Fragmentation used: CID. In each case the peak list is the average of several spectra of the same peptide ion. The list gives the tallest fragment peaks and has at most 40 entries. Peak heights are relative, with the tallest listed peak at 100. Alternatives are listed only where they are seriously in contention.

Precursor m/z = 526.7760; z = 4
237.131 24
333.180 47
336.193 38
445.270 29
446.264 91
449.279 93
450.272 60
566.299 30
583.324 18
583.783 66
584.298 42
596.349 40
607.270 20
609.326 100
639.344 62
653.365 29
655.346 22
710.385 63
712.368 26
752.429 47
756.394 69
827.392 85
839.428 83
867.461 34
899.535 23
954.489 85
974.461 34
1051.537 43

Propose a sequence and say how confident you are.
HVVLFGGEVDPSDLGHLGAGK, 99%

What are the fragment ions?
[(237.131, "b2"), (336.193, "b3"), (445.270, "y5"), (449.279, "b4"), (583.783, "y12^2+"), (596.349, "b5"), (607.270, "PSDLGH internal"), (639.344, "y7"), (653.365, "b6"), (710.385, "b7"), (752.429, "y8"), (839.428, "b8"), (867.461, "y9"), (954.489, "y10"), (1051.537, "y11")]

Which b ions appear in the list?
b2, b3, b4, b5, b6, b7 and b8.